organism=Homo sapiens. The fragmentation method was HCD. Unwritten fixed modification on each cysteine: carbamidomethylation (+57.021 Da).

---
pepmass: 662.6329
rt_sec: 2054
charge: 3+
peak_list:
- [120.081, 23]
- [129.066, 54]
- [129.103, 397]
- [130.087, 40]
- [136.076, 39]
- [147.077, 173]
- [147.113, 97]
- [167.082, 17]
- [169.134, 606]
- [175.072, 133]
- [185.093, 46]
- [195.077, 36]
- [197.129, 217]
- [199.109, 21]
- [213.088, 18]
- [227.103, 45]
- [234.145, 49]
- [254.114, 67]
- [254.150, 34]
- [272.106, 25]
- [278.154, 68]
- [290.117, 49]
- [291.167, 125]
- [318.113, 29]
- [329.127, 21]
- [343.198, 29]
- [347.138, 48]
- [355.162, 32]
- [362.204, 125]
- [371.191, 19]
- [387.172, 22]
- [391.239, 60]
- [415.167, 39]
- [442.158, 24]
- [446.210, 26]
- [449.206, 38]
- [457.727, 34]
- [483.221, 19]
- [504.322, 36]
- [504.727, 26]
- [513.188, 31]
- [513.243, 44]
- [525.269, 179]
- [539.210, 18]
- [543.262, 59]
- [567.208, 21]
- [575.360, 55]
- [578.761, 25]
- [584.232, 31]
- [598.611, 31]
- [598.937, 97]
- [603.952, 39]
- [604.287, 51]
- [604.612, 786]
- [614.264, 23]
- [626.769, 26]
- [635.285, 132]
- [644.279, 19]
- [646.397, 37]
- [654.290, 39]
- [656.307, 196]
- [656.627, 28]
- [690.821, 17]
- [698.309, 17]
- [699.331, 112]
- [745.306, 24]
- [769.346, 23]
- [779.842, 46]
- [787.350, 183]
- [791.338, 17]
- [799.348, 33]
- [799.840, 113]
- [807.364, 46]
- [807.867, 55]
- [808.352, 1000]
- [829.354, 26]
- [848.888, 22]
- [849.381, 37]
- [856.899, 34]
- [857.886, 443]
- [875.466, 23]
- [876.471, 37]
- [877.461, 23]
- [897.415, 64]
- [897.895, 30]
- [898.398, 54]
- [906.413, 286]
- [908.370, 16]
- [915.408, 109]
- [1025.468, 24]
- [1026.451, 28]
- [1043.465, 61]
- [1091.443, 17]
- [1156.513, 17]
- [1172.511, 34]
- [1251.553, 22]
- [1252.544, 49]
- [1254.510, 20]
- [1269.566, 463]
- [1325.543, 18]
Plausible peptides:
* SSPVGCKPEQQMMYAGSK selected as M+1 (confidence 50%)
* SSPVGCKPEQ[Deamidated]QMMYAGSK (confidence 40%)
Observed mass: 1984.877 Da (M+1 peak)
Peak identities (top candidate): y1 147.113 | y2 234.145 | y3 291.167 | y4 362.204 | y5 525.269 | y6 656.307 | y7 787.350 | y8 915.408 | y9 1043.465 | y10 1172.511 | y11 1269.566 | y11++ 635.285 | y12++ 699.331 | y14++ 807.867 | y16+++ 604.287 | b2 175.072 | b4 371.191 | y1-H2O 129.103 | y1-NH3 130.087 | y7-H2O 769.346 | y8-H2O++ 449.206 | y11-H2O 1251.553 | y11-NH3 1252.544 | y11-NH3++ 626.769 | y12-NH3++ 690.821 | y14-NH3++ 799.348 | y15-NH3++ 848.888 | y16-NH3++ 897.415 | b3-H2O 254.114 | a2 147.077 | a4 343.198 | parent-NH3+++ 656.627 | int(PVG) 254.150 | int(PEQ) 355.162 | int(PEQQ) 483.221 | int(PEQQM) 614.264 | int(PEQQMM) 745.306 | immonium Y 136.076